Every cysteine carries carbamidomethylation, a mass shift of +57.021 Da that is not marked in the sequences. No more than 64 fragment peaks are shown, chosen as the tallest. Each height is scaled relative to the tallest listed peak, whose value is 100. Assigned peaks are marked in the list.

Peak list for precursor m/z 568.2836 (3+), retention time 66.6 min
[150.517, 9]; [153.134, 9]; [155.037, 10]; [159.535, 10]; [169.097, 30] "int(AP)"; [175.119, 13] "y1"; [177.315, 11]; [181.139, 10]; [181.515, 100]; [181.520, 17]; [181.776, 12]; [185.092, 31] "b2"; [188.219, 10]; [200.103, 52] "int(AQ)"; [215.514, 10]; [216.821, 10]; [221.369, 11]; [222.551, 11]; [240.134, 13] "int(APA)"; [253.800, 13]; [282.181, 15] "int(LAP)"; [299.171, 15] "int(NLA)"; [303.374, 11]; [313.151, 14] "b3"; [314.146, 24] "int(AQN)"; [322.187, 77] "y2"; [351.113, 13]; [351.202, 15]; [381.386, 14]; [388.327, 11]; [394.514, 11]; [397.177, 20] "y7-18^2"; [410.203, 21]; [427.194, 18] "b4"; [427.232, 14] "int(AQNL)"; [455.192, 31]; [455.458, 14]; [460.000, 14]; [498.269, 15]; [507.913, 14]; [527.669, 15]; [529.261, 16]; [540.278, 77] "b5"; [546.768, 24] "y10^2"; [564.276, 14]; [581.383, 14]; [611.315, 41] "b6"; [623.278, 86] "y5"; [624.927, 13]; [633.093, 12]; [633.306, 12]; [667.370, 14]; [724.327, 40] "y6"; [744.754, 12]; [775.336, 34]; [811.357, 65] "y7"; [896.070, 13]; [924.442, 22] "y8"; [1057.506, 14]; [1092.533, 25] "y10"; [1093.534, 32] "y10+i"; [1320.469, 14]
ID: [Acetyl]-AAQNLAPALSTGEDFR (prob. 99%)
Intensity explained: 54%
Cleavages seen: 11 of 15
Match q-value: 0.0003
Order not shown by the fragments: A1-A2, P7-A8, G12-D14

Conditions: The origin of the sample is Chlamydomonas reinhardtii. The sample: strain: CC-4422 (dhc1b-3, mt+); genotype: dhc1b-3 temperature-sensitive dynein-2 heavy chain mutant; material: cilia; treatment: 34 °C for 10 hours, in situ DSSO cross-linking; medium: Tris-acetate-phosphate (TAP); extract: DSSO cross-linked peptides, size exclusion chromatography fraction; fraction: SEC C4. The peptides result from digestion with trypsin. Instrument = Orbitrap Eclipse.